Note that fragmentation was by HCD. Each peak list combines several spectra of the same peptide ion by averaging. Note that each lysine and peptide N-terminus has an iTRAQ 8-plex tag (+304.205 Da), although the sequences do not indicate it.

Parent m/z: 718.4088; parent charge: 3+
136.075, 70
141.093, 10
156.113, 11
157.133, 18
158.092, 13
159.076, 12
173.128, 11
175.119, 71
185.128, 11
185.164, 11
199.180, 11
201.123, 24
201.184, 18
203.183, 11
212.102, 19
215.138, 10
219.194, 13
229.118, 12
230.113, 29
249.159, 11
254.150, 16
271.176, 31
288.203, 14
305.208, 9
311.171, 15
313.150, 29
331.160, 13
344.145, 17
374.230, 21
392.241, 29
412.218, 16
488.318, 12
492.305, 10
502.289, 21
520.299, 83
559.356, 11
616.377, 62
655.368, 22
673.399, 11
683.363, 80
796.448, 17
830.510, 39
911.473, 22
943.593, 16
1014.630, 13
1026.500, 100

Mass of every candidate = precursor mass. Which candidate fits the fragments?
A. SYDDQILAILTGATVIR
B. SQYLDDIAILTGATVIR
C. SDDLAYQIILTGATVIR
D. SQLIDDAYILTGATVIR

Choice B (SQYLDDIAILTGATVIR). The b and y ions that match come to 10 for A, 14 for B, 8 for C and 9 for D.

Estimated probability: 99%
Annotated peaks:
ion	m/z
imm Y	136.075
internal IA-CO	157.133
y1-NH3	158.092
internal TG	159.076
internal TV-CO	173.128
y1	175.119
internal IA	185.128
internal TV	201.123
internal TGA-H2O	212.102
internal LT	215.138
internal LD	229.118
internal TGA	230.113
y2-NH3	271.176
y2	288.203
intact tag	305.208
internal TGAT	331.160
internal LDD	344.145
b1	392.241
y4	488.318
a2	492.305
b2-H2O	502.289
b2	520.299
y5	559.356
y6	616.377
a3	655.368
b3	683.363
b4	796.448
y8	830.510
b5	911.473
y9	943.593
y10	1014.630
b6	1026.500